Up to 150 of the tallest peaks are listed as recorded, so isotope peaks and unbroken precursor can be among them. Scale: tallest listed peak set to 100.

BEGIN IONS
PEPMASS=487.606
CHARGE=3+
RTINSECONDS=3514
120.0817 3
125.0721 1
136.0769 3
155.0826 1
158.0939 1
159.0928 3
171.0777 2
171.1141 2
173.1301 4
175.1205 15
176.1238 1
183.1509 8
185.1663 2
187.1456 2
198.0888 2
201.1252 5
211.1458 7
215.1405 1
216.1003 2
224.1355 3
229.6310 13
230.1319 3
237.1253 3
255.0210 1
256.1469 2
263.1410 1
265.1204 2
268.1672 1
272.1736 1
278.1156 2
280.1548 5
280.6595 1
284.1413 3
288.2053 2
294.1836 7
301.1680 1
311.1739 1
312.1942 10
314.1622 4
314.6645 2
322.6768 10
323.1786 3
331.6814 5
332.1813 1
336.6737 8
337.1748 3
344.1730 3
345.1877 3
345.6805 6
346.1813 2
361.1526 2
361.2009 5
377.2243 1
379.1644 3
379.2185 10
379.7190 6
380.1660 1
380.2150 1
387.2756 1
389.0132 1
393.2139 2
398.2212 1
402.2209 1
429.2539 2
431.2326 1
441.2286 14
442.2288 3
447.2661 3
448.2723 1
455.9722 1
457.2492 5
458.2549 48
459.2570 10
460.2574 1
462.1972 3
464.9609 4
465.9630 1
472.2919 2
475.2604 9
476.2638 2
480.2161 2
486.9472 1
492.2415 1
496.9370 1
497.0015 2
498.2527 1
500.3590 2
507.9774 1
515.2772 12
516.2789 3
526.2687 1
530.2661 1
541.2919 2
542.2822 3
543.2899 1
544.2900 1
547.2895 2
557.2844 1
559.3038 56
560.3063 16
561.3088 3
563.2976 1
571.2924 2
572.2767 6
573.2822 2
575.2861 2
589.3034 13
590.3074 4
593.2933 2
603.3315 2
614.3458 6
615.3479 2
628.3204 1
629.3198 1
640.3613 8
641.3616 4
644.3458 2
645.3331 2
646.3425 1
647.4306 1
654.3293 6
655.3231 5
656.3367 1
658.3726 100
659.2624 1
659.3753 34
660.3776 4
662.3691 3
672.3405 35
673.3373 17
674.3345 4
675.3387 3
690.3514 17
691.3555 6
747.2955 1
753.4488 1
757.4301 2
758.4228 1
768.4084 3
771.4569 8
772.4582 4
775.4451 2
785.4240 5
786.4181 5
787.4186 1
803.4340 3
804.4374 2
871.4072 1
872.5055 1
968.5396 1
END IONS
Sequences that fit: {"PLTYNTLVTPWR": "high"}
Mods: none | Chemical formula: C69H105N17O18 | Bond coverage: 10 of 11 | Protein: Probable G-protein coupled receptor 21 (GPR21, Q99679) | Protein's organism: Homo sapiens | Precursor neutral mass: 1459.796 Da
Labelled peaks: 658.3726 y5; 559.3038 y4; 458.2549 y3; 672.3405 b6-H2O; 659.3753 y5 13C; 690.3514 b6; 560.3063 y4 13C; 175.1205 y1; 441.2286 y3-NH3; 589.3034 b5; 229.6310 y3 2+; 312.1942 b3; 459.2570 y3 13C; 475.2604 b4; 771.4569 y6; 640.3613 y5-H2O; 183.1509 a2; 294.1836 b3-H2O; 211.1458 b2; 691.3555 b6 13C; 572.2767 b5-NH3; 361.2009 y2; 457.2492 b4-H2O; 785.4240 b7-H2O; 280.1548 y4 2+; 201.1252 int VT; 660.3776 y5 13C2; 173.1301 int VT-CO; 641.3616 y5-H2O 13C; 772.4582 y6 13C; 590.3074 b5 13C; 561.3088 a5; 136.0769 Imm-Y; 237.1253 int TY-CO; 442.2288 y3-NH3 13C; 230.1319 y3 2+ 13C; 447.2661 a4; 344.1730 y2-NH3; 803.4340 b7; 542.2822 y4-NH3; 379.1644 int TYN; 284.1413 int PW; 159.0928 Imm-W; 361.1526 int TYN-H2O; 265.1204 int TY; 187.1456 int LT-CO; 571.2924 b5-H2O; 480.2161 int TYNT; 198.0888 int NT-H2O; 476.2638 b4 13C; 278.1156 int YN; 256.1469 int PW-CO; 573.2822 b5-NH3 13C; 216.1003 int NT; 775.4451 a7; 804.4374 b7 13C; 541.2919 y4-H2O; 215.1405 int LT; 280.6595 y4 2+ 13C; 872.5055 y7; 968.5396 y8-H2O; 377.2243 y6-H2O 2+; 158.0939 y1-NH3; 543.2899 y4-NH3 13C; 448.2723 a4 13C; 380.1660 int TYN 13C; 176.1238 y1 13C; 460.2574 y3 13C2; 753.4488 y6-H2O

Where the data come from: The sample was prepared from Homo sapiens. The sample was digested using trypsin. Fragmentation: HCD.